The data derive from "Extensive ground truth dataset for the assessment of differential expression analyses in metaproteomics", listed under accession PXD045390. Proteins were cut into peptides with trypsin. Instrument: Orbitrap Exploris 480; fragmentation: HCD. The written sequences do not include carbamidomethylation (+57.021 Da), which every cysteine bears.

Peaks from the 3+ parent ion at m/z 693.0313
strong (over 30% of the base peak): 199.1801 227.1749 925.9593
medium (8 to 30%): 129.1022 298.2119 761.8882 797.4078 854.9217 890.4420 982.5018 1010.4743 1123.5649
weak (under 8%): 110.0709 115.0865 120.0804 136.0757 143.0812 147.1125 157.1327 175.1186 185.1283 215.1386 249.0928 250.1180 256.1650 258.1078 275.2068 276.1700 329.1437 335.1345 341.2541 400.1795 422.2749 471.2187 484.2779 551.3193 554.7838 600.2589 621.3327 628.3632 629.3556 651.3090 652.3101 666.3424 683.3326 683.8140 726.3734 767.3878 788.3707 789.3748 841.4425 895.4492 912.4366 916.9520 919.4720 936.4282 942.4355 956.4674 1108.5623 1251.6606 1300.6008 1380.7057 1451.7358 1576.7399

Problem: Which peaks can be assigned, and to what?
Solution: y1 147.11, y2 275.21, y3 422.27, y4 551.32, y5 666.34, y6 767.39, y7 895.45, y8 1010.47, y9 1123.56, y10 1251.66, y11 1380.71, y12 1451.74, y12++ 726.37, y13++ 761.89, y14++ 797.41, y15++ 854.92, y16++ 890.44, y17++ 925.96, y18++ 982.50, b2 227.17, b3 298.21, b5 484.28, y1-H2O 129.10, y17-H2O++ 916.95, a2 199.18, internal AA-CO 115.09, internal AA 143.08, internal LA-CO 157.13, internal LA 185.13, internal LAA 256.17, internal AAD 258.11, internal FK 276.17, internal AADA 329.14, F immonium 120.08

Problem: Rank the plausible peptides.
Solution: LLAADAAAEKLDQTDEFKK
Chance of being right: 99%

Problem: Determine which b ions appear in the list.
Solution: b2, b3 and b5.

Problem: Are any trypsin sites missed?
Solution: 2 found, after K10 and K18.

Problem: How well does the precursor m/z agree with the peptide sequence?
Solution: Using the theoretical m/z of 693.0319, one obtains an error of -0.9 ppm.